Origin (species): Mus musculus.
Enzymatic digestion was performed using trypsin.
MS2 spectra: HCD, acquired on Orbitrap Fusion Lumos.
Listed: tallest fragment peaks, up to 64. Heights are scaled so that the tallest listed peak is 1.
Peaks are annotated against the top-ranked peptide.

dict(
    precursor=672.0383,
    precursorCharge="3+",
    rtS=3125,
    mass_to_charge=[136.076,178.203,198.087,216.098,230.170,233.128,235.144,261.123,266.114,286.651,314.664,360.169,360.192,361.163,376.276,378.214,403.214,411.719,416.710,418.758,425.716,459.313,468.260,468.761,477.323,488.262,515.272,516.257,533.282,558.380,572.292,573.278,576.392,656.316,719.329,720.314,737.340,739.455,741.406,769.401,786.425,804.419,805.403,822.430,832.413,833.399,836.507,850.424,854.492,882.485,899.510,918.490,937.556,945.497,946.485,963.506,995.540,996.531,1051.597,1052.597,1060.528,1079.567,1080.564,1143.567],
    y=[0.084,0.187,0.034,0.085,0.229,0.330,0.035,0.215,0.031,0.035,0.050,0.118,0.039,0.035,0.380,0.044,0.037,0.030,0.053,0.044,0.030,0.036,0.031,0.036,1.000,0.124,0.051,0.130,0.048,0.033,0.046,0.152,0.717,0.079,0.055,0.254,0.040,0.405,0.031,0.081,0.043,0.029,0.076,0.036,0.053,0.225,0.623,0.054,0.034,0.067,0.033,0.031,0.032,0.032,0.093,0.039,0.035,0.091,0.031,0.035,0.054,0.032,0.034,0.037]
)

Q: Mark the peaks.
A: 477.32 = y2, 576.39 = y3, 836.51 = y5, 739.46 = y4, 376.28 = y1, 233.13 = int PY-CO, 720.31 = b7-NH3, 230.17 = tag ion, 833.40 = b8-NH3, 261.12 = int PY, 573.28 = b6-NH3, 516.26 = b5-NH3, 360.17 = b7-H2O^2, 946.49 = b9-NH3, 216.10 = int NT, 136.08 = immonium Y, 769.40 = b14^2, 719.33 = b7-H2O, 1060.53 = b10-NH3, 850.42 = b8, 416.71 = b8-H2O^2, 832.41 = b8-H2O, 515.27 = b5-H2O, 533.28 = b5, 572.29 = b6-H2O, 418.76 = y5^2, 378.21 = b4-H2O, 786.43 = b8-CH4SO, 737.34 = b7, 360.19 = int PYV, 963.51 = b9, 459.31 = y2-H2O, 822.43 = a8, 1052.60 = y7 M+1, 286.65 = b6-H2O^2, 198.09 = int NT-H2O, 558.38 = y3-H2O, 899.51 = b9-CH4SO, 937.56 = y6, 945.50 = b9-H2O, 1051.60 = y7, 266.11 = b3-NH3, 425.72 = b8^2

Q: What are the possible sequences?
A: QGPLHGM[Oxidation]LINTPYVTK[TMT6plex]
Chance of being right: 99%

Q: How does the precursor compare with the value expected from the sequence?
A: Taking 672.0380 as the calculated m/z, the error equals +0.5 ppm.

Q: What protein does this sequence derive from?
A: Acetyl-CoA carboxylase 1 (Acaca, Q5SWU9), residues 1564 to 1579.

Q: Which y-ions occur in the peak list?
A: y1, y2, y3, y4, y5, y6 and y7.